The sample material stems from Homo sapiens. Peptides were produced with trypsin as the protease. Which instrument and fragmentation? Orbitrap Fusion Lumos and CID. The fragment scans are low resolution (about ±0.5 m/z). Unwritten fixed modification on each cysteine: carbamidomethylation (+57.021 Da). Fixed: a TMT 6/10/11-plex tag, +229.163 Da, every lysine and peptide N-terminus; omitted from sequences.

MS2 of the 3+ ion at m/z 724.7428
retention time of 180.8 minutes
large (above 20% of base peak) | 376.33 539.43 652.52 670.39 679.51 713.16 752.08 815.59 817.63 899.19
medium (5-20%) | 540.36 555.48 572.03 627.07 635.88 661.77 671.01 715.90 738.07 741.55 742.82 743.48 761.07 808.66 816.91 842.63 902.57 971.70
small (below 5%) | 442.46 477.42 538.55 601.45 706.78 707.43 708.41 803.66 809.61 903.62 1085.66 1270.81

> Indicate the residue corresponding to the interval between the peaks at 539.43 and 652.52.
Difference 113.09, in line with leucine or isoleucine (L/I) (residue mass 113.08).

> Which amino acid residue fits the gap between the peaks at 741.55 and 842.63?
With a residue mass of 101.05, threonine (T) matches the gap of 101.08.

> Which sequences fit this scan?
VIIWTENGQSYIYK 0.99

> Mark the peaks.
376.33	y1
442.46	b2
539.43	y2
540.36	y2 13C
555.48	b3
572.03	b8++
601.45	y8++
627.07	b9-H2O++
635.88	b9++
652.52	y3
670.39	b10-H2O++
679.51	b10++
707.43	y10-H2O++
741.55	b4
752.08	b11-H2O++
761.07	b11++
808.66	b12-H2O++
815.59	y4
817.63	b12++
842.63	b5
899.19	b13++
902.57	y5
903.62	y5 13C
971.70	b6
1085.66	b7
1270.81	b9

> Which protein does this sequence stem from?
WD repeat-containing protein 7 (WDR7, Q9Y4E6), residues 271 to 284.

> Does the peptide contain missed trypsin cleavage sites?
Missed sites: 0.